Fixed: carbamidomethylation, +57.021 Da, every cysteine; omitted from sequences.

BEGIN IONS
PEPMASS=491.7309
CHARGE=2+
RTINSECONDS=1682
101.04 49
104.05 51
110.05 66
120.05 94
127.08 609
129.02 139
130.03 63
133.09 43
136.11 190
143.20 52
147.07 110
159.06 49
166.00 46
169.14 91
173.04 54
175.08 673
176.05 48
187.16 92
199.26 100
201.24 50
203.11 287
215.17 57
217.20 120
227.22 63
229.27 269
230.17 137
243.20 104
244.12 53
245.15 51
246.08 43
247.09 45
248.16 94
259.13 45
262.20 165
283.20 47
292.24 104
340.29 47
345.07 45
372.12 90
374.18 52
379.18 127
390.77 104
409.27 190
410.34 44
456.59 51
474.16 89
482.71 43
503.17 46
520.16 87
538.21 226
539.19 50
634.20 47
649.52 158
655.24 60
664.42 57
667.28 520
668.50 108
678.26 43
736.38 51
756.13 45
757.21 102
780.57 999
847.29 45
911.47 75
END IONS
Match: AMIEEFDK
Match confidence: confident, 99%
Mods: none; Elemental formula: C43H67N9O15S; Bond coverage: 7 of 7; Protein: Centrin-3 (CETN3, O15182); Residues: 141-148; Protein's organism: Homo sapiens; Precursor neutral mass: 981.447 Da; Order not shown by the fragments: none
Identified fragments: 104.05 [imm(M)] | 120.05 [imm(F)] | 147.07 [y1] | 175.08 [a2] | 203.11 [b2] | 262.20 [y2] | 390.77 [y6 2+] | 409.27 [y3] | 410.34 [y3 iso1] | 482.71 [prec-H2O 2+] | 538.21 [y4] | 539.19 [y4 iso1] | 667.28 [y5] | 780.57 [y6] | 911.47 [y7]

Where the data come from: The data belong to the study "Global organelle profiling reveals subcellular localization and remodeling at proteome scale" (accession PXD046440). Species listed for the study: Homo sapiens and Human coronavirus OC43. The sample: strain: HEK293; material: cells. The proteins underwent trypsin digestion. Fragmentation: HCD; instrument: Orbitrap Fusion Lumos. Fragments were measured at unit resolution, so match them within 0.5 m/z.